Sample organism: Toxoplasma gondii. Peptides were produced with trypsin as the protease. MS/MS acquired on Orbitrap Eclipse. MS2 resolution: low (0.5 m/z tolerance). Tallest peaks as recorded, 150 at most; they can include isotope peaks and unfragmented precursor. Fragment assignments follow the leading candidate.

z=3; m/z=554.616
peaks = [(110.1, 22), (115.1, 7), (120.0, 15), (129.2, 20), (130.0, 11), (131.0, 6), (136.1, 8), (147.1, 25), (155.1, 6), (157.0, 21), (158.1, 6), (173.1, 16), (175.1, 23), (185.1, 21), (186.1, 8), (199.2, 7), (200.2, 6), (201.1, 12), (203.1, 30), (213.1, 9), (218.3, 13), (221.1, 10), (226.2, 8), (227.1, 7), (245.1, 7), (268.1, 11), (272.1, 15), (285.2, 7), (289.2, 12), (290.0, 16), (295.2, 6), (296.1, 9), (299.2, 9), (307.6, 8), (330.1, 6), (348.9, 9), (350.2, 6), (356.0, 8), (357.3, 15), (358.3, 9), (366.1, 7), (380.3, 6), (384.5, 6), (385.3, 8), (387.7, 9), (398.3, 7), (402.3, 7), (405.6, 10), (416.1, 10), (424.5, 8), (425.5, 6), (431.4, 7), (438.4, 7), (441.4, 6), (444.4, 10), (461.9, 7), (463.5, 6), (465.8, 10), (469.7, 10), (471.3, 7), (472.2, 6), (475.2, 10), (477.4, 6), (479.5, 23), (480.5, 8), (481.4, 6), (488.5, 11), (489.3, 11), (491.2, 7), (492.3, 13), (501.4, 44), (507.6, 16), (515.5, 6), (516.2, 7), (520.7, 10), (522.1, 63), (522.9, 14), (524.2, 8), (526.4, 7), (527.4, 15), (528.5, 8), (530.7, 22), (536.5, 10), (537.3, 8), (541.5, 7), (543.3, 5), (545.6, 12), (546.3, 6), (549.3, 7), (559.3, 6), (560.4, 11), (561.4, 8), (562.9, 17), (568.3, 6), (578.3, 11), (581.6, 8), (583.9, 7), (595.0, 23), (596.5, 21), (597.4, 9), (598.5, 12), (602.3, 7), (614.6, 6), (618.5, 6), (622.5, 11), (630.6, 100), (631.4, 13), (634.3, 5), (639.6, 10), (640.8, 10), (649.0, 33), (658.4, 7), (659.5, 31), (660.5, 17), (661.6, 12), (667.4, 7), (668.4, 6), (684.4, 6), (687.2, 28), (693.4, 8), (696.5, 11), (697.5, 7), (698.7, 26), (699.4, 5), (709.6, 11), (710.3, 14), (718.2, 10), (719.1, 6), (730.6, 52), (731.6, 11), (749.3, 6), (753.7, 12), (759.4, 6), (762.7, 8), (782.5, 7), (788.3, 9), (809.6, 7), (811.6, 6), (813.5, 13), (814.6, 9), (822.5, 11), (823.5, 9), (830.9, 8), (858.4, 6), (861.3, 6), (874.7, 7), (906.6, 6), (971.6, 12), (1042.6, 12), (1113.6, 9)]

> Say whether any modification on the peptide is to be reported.
Modifications to report: none.

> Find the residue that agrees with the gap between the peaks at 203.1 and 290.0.
The difference is 86.9, which corresponds to serine (S), residue mass 87.0.

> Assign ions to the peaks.
147.1 [y1]; 175.1 [a2]; 203.1 [b2]; 218.3 [y2]; 272.1 [b3-18 or y3-17]; 289.2 [y3]; 290.0 [b3]; 402.3 [y4]; 424.5 [b8^2]; 465.8 [y9^2]; 515.5 [y5]; 530.7 [b10^2 or y10^2]; 595.0 [y11^2]; 602.3 [y6]; 630.6 [y12^2]; 659.5 [y7]; 660.5 [y7+i]; 687.2 [y13^2 or b13^2]; 730.6 [y14^2]

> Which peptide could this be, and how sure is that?
1. SDSIAEEDRGSILAAK | confident, 99%

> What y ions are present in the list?
y1, y2, y3, y4, y5, y6, y7, y9, y11, y12 and y14.

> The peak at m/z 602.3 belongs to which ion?
Ion: y6. m/z: 602.3. Corresponds to the last 6 residues (SILAAK), charge 1+.